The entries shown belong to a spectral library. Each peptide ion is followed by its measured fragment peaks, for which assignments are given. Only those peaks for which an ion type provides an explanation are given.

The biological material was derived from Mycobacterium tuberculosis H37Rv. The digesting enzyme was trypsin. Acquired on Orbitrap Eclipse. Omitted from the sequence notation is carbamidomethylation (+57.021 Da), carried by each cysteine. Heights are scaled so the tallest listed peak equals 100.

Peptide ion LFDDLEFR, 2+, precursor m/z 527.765
175.119 | 100 [y1]; 120.081 | 87 [imm(F)]; 794.370 | 83 [y6];
233.166 | 44 [a2]; 679.341 | 36 [y5]; 564.316 | 29 [y4];
322.189 | 28 [y2]; 941.445 | 27 [y7]
Confidence: 99%

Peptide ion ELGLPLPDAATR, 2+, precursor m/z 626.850
840.462 | 100 [y8]; 175.120 | 34 [y1]; 225.125 | 30 [b2-H2O];
630.326 | 22 [y6]; 215.141 | 21 [a2]; 300.158 | 16 [b3];
418.243 | 15 [y4]; 268.168 | 11 [internal GLP]; 1010.566 | 9 [y10]
Confidence: 99%

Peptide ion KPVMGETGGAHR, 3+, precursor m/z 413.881
175.119 | 100 [y1]; 497.258 | 72 [y5]; 598.307 | 33 [y6];
440.238 | 31 [y4]; 110.071 | 28 [imm(H)]; 915.412 | 27 [y9];
784.372 | 26 [y8]; 642.330 | 22 [b6]; 513.289 | 20 [b5];
158.092 | 17 [y1-NH3]; 312.179 | 16 [y2]; 325.227 | 16 [b3];
249.132 | 16 [y5^2]
Confidence: 99%

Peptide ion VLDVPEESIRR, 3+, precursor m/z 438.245
443.742 | 100 [y7^2]; 175.119 | 70 [y1]; 493.277 | 64 [y8^2];
185.165 | 41 [a2]; 550.789 | 39 [y9^2]; 330.693 | 26 [y5^2];
607.331 | 23 [y10^2]; 435.229 | 22 [y7-NH3^2]; 158.093 | 17 [y1-NH3];
213.160 | 14 [b2]
Confidence: 99%